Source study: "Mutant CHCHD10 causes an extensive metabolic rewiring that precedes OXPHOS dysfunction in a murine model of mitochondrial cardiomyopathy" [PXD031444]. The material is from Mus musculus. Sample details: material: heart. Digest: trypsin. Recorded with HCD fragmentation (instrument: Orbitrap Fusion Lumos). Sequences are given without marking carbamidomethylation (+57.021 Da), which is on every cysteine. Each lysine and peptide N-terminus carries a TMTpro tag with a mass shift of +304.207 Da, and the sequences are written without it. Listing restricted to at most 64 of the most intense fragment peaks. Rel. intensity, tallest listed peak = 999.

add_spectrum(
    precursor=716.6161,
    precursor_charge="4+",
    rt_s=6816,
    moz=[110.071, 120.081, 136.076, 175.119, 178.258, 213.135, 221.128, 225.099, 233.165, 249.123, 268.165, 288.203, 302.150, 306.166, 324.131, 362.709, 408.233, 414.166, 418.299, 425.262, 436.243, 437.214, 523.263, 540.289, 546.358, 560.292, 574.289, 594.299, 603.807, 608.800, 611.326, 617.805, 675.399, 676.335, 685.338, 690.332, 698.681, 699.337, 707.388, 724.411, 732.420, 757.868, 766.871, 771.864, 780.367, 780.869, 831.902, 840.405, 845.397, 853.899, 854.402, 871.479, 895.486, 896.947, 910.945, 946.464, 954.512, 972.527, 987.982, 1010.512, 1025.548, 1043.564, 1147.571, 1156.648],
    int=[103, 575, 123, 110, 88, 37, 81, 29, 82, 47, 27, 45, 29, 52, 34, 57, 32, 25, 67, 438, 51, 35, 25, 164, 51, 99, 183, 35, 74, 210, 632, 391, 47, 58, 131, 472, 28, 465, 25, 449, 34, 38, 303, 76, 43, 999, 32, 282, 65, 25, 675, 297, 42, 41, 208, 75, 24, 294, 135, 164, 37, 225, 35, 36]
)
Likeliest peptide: LQEGYDHSYYFIATFIADHIR, probability 0.99
Modified residues: only the fixed ones
Mass error: +1.8 ppm
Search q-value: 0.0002
Protein match: S-formylglutathione hydrolase (Esd, Q9R0P3)
Position in protein: 254-274
Species: Mus musculus
Fragment assignments:
780.87	b10^2
854.40	b11^2
611.33	y5
120.08	imm F
690.33	b9-18^2
699.34	b9^2
724.41	y6
425.26	y3
617.81	b8^2
871.48	y7
972.53	y8
1043.56	y9
608.80	b8-18^2
910.95	b12^2
574.29	b7^2
540.29	y4
1010.51	b6
987.98	b14-18^2
136.08	imm Y
175.12	y1
110.07	imm H
221.13	internal-TF-28
771.86	b10-18^2
946.46	b13^2
418.30	b1
845.40	b11-18^2
362.71	y6^2
306.17	y5^2
546.36	b2
436.24	y7^2
249.12	internal-TF
675.40	b3
288.20	y2
895.49	b5
213.14	y3^2
1025.55	y9-18
1156.65	y10
437.21	internal-IADH
1147.57	b7
594.30	y5-17
324.13	internal-ADH
732.42	b4
408.23	y3-17
225.10	internal-HS
414.17	internal-SYY
523.26	y4-17
707.39	y6-17
954.51	y8-18